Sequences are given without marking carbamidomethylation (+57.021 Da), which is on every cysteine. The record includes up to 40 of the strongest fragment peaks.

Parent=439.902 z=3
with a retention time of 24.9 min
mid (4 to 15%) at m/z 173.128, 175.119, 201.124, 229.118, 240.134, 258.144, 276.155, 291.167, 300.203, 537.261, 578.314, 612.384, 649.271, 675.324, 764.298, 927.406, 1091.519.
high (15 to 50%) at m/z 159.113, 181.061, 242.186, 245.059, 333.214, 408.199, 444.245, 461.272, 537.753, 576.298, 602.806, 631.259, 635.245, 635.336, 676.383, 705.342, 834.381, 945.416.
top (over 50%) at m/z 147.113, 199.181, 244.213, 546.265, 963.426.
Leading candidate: IIKEEEDQSVK, secure
Modifications: none | Theoretical neutral mass: 1316.6824 Da | Matched intensity: 59% | Bond coverage: 9 of 10 | Protein match: Haloacid dehalogenase-like hydrolase (EHI_151930, C4LSN2) | Position in protein: 136-146 | Taxon: Entamoeba histolytica | Order taken from the database: S9-V10
Fragment assignments:
963.426 → y8
546.265 → y9(2+)
147.113 → y1
199.181 → a2
602.806 → y10(2+)
834.381 → y7
945.416 → y8-18
537.753 → y9-17(2+)
461.272 → y4
705.342 → y6
333.214 → y3
576.298 → y5
242.186 → internal IK
444.245 → y4-17
240.134 → internal KE-18
258.144 → internal KE
537.261 → y9-18(2+)
1091.519 → y9

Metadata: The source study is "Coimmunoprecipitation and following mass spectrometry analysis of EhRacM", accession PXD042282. Sample organism: Entamoeba histolytica HM-1:IMSS. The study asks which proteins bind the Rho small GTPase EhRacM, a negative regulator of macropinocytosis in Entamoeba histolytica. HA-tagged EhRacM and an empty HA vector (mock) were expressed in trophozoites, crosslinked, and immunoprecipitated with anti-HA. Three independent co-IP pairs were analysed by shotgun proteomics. Experimental condition: strain: HM-1:IMSS; material: trophozoites; genotype: empty vector (pEhEx-HA mock); treatment: DSP crosslinking; medium: BIS medium; extract: anti-HA co-immunoprecipitation eluate. The digesting enzyme was trypsin. Which instrument? Orbitrap Fusion Lumos.